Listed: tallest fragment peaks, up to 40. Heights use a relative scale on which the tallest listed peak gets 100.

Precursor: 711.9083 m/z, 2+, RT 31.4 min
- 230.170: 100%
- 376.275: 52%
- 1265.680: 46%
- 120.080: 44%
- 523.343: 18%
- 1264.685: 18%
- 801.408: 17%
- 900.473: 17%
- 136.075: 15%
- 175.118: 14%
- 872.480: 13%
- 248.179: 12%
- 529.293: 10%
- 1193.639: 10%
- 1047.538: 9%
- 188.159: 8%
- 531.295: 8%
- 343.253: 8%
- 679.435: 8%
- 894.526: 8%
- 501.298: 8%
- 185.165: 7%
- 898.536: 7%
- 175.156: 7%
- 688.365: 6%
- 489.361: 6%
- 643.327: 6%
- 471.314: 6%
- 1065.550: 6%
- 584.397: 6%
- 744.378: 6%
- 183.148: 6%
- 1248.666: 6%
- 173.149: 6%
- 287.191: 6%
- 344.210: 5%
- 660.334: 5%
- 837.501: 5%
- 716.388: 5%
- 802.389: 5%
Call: [+229.1629]-GGGGAGGTGVFK[+229.1629] (99%)
Chemical formula: C57[13C]8H105N15[15N]2O18 | Monoisotopic mass: 1421.8033 Da | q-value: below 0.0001
Identified fragments: imm. F = 120.080, cleaved tag = 230.170, b1 = 287.191, b2 = 344.210, y1 = 376.275, a5 = 501.298, y2 = 523.343, b5 = 529.293, y10-H2O^2 = 531.295, b7 = 643.327, y4 = 679.435, a8 = 716.388, b8 = 744.378, b9 = 801.408, y6 = 837.501, a10 = 872.480, y7 = 894.526, b10 = 900.473, b11 = 1047.538

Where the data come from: Species sampled: Homo sapiens. Experimental condition: strain: SaOS-2; material: osteosarcoma cells; tmt mix: MST4 overexpression and empty vector control, three replicates each. Protein digestion was performed with trypsin. Acquisition details: instrument Orbitrap Fusion, fragmentation HCD.